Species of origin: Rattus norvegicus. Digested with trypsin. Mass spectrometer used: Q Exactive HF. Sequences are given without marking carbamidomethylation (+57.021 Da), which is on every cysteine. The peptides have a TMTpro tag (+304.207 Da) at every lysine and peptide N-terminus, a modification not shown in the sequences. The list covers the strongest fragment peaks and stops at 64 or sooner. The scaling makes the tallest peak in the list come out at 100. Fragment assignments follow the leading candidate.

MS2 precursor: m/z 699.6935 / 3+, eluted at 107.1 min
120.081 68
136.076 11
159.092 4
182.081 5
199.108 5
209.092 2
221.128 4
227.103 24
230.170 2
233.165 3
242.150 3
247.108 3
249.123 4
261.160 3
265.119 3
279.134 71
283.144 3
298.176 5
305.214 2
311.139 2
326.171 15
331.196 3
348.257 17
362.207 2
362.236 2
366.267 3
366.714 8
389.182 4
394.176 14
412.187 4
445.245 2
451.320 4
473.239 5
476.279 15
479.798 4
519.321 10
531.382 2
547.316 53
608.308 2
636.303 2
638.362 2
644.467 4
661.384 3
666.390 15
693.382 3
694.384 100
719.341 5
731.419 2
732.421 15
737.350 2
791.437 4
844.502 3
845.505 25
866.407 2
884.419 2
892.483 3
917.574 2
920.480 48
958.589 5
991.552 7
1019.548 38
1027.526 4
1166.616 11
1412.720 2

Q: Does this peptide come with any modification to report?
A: Modifications to report: none.

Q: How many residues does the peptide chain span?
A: Residues: 15.

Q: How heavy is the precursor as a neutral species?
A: First m/z − 1.00728, then × 3: 2096.059 Da.

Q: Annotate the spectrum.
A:
| m/z | ion |
|---|---|
| 694.384 | b4 |
| 279.134 | y2 |
| 120.081 | immonium F |
| 547.316 | b3 |
| 920.480 | b6 |
| 1019.548 | b7 |
| 227.103 | int(PE) |
| 326.171 | int(PEV) |
| 666.390 | a4 |
| 476.279 | b2 |
| 394.176 | int(FYT-H2O) |
| 1166.616 | b8 |
| 136.076 | immonium Y |
| 519.321 | a3 |
| 991.552 | a7 |
| 182.081 | y1 |
| 199.108 | int(PE-CO) |
| 473.239 | int(FPEV) |
| 389.182 | y3-H2O |
| 412.187 | int(FYT) |
| 791.437 | b5 |
| 249.123 | int(TF) |
| 221.128 | int(TF-CO) |
| 233.165 | int(FL-CO) |
| 247.108 | int(YT-H2O) |
| 242.150 | int(LQ) |
| 283.144 | int(FY-CO) |
| 892.483 | a6 |
| 265.119 | int(YT) |
| 261.160 | int(FL) |
| 305.214 | whole tag |
| 311.139 | int(FY) |
| 209.092 | int(PE-H2O) |
| 737.350 | int(PEVFYT) |
| 1412.720 | b10-H2O |
| 362.207 | int(TFL) |
| 636.303 | int(PEVFY) |
| 362.236 | b1 |

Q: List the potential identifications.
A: GNAFPEVFYTFLQPY
Probability: 0.99

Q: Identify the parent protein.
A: Phosphoinositide 3-kinase regulatory subunit 4 (Pik3r4, P0C0R5), residues 313 to 327.

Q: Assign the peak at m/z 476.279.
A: Assignment for m/z 476.279: b2, i.e. the first 2 residues (GN), charge 1+.